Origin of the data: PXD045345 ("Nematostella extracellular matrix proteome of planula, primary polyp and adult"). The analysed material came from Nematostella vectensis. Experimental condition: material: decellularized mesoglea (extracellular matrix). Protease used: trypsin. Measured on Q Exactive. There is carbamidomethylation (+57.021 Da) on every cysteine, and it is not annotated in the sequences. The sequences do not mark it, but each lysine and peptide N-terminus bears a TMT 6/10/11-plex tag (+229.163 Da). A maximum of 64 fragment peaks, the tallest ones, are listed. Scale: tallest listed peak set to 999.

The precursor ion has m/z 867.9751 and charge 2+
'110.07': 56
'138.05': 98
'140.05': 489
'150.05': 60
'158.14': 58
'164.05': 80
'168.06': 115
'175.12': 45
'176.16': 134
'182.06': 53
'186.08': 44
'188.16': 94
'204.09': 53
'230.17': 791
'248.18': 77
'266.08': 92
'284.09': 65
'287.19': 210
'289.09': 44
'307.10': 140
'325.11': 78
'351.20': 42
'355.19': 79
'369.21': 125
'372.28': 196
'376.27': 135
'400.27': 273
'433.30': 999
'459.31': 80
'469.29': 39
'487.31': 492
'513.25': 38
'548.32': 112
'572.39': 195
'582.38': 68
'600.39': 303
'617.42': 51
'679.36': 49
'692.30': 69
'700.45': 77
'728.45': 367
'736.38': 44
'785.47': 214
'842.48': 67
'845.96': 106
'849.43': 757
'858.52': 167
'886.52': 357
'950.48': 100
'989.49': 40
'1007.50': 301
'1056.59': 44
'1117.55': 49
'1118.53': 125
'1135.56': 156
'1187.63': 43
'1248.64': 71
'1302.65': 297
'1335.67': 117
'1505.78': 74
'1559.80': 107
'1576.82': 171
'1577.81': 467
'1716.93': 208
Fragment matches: 376.27 (y1) | 433.30 (y2) | 548.32 (y3) | 679.36 (y4) | 736.38 (y5) | 849.43 (y6) | 950.48 (y7) | 1007.50 (y8) | 1135.56 (y9) | 1248.64 (y10) | 1335.67 (y11) | 287.19 (b1) | 400.27 (b2) | 487.31 (b3) | 600.39 (b4) | 728.45 (b5) | 785.47 (b6) | 886.52 (b7) | 1056.59 (b9) | 1187.63 (b10) | 1302.65 (b11) | 989.49 (y8-H2O) | 1117.55 (y9-H2O) | 1118.53 (y9-NH3) | 469.29 (b3-H2O) | 582.38 (b4-H2O) | 372.28 (a2) | 459.31 (a3) | 572.39 (a4) | 700.45 (a5) | 858.52 (a7) | 230.17 (whole tag)
Top candidate: GLSIQGTP[Oxidation]GMDGK
How sure: 0.95
Could also be: GLSIQGTPGM[Oxidation]DGK (prob. 0.05)
The fragments leave the site open.
Precursor mass error: -1.8 ppm
Backbone bonds with an ion: 12 of 12
Source protein: Collagen IV NC1 domain-containing protein (V9GW22)
Measured neutral mass: 1733.936 Da
Residues whose order the peaks leave open: none